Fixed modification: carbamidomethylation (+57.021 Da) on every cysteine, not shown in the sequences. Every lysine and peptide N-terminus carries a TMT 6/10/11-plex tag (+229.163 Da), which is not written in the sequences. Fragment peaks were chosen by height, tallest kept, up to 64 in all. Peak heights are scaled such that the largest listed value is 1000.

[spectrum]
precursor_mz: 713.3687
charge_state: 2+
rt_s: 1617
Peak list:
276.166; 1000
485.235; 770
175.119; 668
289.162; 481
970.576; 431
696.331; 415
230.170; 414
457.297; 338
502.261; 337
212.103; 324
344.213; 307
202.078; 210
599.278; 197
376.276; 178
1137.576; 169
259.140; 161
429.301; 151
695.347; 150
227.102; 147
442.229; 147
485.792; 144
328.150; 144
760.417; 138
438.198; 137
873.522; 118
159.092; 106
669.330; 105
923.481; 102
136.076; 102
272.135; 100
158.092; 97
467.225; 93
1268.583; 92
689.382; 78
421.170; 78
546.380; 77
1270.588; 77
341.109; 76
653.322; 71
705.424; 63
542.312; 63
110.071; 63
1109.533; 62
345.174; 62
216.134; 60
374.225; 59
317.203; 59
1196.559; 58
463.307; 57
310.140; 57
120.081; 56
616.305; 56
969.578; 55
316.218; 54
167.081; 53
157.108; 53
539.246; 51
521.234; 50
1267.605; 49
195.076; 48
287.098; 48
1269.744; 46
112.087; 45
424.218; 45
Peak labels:
- R-NH3 immonium, 112.087
- F immonium, 120.081
- Y immonium, 136.076
- y1-H2O, 157.108
- y1-NH3, 158.092
- y1, 175.119
- tag ion, 230.170
- y2-NH3, 272.135
- y2, 289.162
- b1, 317.203
- b2, 374.225
- b4, 542.312
- b5, 689.382
- b6, 760.417
- b7, 923.481
- y10, 1109.533
- b9, 1137.576
Top hit: SGPAFAYVDNR (confidence 99%)
Modifications: only the fixed ones
Chemical formula: C61[13C]4H97N16[15N]O19
Calculated monoisotopic mass: 1424.7251 Da
Mass error: -1.6 ppm
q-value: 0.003
Order not fixed by the main ion series: P3-A4, V8-D9

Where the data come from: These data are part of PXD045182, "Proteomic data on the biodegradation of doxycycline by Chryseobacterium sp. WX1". Sample origin: Chryseobacterium sp. P567. Sample conditions: strain: WX1; material: cells; time: 24 h; medium: doxycycline degradation medium. Enzyme used for proteolysis: trypsin. Instrument = Orbitrap Exploris 480; fragmentation = HCD.